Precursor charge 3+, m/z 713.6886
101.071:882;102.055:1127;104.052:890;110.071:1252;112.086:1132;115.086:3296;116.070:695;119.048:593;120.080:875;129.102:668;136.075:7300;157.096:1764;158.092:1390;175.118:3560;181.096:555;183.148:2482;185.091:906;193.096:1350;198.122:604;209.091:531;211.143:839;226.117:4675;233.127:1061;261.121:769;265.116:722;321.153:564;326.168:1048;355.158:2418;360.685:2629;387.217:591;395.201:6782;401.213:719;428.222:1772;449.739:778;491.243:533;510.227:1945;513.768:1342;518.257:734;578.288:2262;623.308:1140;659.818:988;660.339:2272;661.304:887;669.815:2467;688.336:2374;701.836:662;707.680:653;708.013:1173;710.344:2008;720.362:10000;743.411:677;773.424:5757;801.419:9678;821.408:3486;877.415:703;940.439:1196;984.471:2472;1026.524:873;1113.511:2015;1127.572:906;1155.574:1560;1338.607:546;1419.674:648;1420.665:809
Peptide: SPSRPYLPQEYTPIN[Deamidated]GYR - 0.99
PTMs: deamidation on N15
Calculated mass: 2138.0433 Da
Explained intensity: 87%
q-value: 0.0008
Protein: Bm5950, isoform a (Bm5950, A0A0J9XPZ5)
Observed mass: 2138.044 Da
Explained peaks:
m/z 175.118: y1
m/z 395.201: y3
m/z 510.227: y4
m/z 623.308: y5
m/z 720.362: y6
m/z 360.685: y6(2+)
m/z 821.408: y7
m/z 984.471: y8
m/z 1113.511: y9
m/z 669.815: y11(2+)
m/z 185.091: b2
m/z 428.222: b4
m/z 688.336: b6
m/z 801.419: b7
m/z 401.213: b7(2+)
m/z 449.739: b8(2+)
m/z 1026.524: b9
m/z 513.768: b9(2+)
m/z 1155.574: b10
m/z 578.288: b10(2+)
m/z 659.818: b11(2+)
m/z 1419.674: b12
m/z 710.344: b12(2+)
m/z 158.092: y1-NH3
m/z 321.153: y2-NH3
m/z 661.304: y11-NH3(2+)
m/z 701.836: b12-NH3(2+)
m/z 157.096: a2
m/z 660.339: a6
m/z 773.424: a7
m/z 1127.572: a10
m/z 707.680: precursor-H2O(3+)
m/z 708.013: precursor-NH3(3+)
m/z 183.148: int LP-CO
m/z 198.122: int PQ-CO
m/z 211.143: int LP
m/z 226.117: int PQ
m/z 233.127: int PY-CO
m/z 261.121: int PY
m/z 265.116: int YT
m/z 326.168: int PIN[Deamidated]
m/z 355.158: int PQE
m/z 101.071: immonium Q
m/z 102.055: immonium E
m/z 112.086: immonium R-NH3
m/z 136.075: immonium Y
m/z 1420.665: b12 isotope

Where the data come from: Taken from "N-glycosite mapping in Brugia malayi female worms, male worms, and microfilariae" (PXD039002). The sample was obtained from Brugia malayi. Conditions of this sample: material: whole worms; time: adult male; treatment: PNGase F deglycosylation in 18O water; extract: total tryptic peptides (no enrichment). Enzyme: trypsin. The instrument used was Q Exactive.